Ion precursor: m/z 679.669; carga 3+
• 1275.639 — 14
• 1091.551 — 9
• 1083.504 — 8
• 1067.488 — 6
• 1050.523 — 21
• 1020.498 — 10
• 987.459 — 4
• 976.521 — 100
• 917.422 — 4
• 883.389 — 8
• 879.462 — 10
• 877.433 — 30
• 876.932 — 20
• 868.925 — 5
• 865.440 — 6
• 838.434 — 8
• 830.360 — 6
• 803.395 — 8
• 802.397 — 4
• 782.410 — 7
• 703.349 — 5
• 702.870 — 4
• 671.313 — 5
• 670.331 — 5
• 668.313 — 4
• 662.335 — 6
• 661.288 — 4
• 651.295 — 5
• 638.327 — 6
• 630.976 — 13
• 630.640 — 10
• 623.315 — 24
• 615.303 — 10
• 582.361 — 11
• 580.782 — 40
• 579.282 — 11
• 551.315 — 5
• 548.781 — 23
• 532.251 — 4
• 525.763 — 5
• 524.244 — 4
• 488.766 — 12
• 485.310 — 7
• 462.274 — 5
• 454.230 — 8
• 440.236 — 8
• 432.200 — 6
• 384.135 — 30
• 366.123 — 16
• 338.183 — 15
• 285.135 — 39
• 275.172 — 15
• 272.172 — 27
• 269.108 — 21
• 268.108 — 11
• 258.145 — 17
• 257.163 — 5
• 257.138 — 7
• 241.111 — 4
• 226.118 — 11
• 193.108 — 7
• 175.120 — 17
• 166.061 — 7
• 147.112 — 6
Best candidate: FHFSDKPQPDSKPTYSR [high, 90%]
Mods: none
Chemical formula: C92H133N25O28
Matched intensity: 35%
Backbone bonds with an ion: 8 of 16
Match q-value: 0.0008
Stretches of unproven order: S4-K6, P7-Q8, P9-D10, S11-K12, P13-S16
Annotated peaks:
m/z 580.782: y10-H2O(2+)
m/z 285.135: b2
m/z 877.433: y15(2+) 13C
m/z 623.315: y5
m/z 1050.523: y9
m/z 876.932: y15(2+)
m/z 175.120: y1
m/z 1275.639: y11
m/z 630.976: y16(3+) 13C
m/z 630.640: y16(3+)
m/z 838.434: y7
m/z 803.395: y14(2+)
m/z 257.138: a2
m/z 1067.488: b9-NH3
m/z 638.327: y11(2+)
m/z 432.200: b3
m/z 525.763: y9(2+)
m/z 987.459: b8

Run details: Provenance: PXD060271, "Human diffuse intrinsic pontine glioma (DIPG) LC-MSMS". The biological material was derived from Homo sapiens. The protease used was trypsin. Instrument used: Q Exactive HF. Fragmentation used: HCD.